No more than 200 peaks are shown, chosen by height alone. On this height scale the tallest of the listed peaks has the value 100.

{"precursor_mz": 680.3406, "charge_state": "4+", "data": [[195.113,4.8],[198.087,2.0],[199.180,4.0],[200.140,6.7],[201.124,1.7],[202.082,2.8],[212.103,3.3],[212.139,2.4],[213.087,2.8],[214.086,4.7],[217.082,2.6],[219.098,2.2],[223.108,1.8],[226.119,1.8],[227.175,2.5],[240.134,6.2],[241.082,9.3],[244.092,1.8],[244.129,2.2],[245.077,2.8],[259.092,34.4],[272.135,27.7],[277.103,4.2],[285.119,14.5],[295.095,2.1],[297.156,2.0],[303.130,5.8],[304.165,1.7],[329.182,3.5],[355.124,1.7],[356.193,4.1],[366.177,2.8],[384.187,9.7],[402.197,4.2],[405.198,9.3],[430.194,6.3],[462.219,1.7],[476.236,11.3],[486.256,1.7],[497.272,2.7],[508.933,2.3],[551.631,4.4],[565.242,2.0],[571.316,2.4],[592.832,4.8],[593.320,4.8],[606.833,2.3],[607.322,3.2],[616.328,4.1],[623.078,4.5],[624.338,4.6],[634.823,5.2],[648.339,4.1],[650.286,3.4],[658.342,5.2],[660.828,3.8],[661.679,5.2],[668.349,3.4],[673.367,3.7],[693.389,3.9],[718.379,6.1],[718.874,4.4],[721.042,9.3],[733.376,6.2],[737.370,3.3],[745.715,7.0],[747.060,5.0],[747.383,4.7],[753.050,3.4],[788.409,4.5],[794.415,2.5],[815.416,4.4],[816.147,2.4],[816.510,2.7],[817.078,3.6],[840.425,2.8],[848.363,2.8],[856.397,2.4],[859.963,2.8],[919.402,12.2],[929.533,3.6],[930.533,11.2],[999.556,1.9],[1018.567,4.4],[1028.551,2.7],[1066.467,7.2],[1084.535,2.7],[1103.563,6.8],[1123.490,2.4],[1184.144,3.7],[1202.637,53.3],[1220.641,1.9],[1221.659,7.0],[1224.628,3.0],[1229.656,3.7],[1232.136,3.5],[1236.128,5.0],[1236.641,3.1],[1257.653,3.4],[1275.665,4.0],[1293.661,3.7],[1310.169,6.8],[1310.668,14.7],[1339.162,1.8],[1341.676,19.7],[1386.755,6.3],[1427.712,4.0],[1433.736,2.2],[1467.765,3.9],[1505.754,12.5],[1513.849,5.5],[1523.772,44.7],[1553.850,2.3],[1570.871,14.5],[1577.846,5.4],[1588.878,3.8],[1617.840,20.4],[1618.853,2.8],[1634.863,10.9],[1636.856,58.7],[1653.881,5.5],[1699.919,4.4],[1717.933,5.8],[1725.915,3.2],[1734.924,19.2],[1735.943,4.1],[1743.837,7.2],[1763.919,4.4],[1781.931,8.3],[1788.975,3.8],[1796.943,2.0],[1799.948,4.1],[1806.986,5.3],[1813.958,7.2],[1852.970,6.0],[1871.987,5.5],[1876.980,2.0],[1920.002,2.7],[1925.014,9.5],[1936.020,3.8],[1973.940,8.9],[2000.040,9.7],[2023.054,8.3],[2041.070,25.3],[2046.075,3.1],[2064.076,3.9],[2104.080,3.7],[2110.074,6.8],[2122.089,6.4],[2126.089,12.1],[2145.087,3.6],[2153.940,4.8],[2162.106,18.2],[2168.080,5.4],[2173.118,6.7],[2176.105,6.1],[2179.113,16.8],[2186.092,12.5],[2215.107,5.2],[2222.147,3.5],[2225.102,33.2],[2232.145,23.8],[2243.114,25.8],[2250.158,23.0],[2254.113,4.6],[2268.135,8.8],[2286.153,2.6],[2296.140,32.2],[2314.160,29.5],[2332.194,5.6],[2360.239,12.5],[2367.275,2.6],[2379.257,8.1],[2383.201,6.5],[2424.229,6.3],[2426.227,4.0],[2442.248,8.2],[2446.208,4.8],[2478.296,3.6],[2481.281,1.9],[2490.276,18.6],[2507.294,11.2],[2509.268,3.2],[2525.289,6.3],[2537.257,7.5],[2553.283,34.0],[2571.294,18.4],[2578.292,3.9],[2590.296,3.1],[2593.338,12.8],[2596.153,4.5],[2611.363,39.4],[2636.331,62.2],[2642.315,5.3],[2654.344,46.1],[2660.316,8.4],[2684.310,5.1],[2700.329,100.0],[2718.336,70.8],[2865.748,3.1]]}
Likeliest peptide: RDRRIYANM[Oxidation]FKK[Carbamidomethyl]FAEQDAKEE, very weak, 15%; else RDRRIYANM[Oxidation]FK[Carbamidomethyl]KFAEQDAKEE, very weak, 15%
The doubt is over which residue is modified.
Measured neutral mass: 2717.333 Da
Annotated peaks (best match): y2 = 277.10; y3 = 405.20; y4 = 476.24; y7 = 848.36; y8 = 919.40; y9 = 1066.47; b2 = 272.14; b11 = 1467.77; b12+++ = 551.63; b13 = 1799.95; b14+++ = 624.34; b15 = 2000.04; b17 = 2243.11; b18 = 2314.16; b19 = 2442.25; b20 = 2571.29; y2-H2O = 259.09; b10-CH4SO = 1275.67; b12-CH4SO = 1588.88; b12-H2O = 1634.86; b13-CH4SO = 1735.94; b13-H2O = 1781.93; b14-CH4SO = 1806.99; b14-H2O = 1852.97; b16-H2O = 2110.07; b17-CH4SO = 2179.11; b17-H2O = 2225.10; b18-CH4SO = 2250.16; b18-H2O = 2296.14; b19-H2O = 2424.23; b20-CH4SO = 2507.29; b20-H2O = 2553.28; a18 = 2286.15; precursor = 2718.34; int(AKE) = 329.18

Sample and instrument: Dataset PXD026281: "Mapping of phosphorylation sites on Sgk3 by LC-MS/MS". This one is from Homo sapiens. enzyme=Glu-C. Instrument of acquisition: Q Exactive. Fragment m/z values are singly charged equivalents where a charge could be assigned, and as recorded otherwise.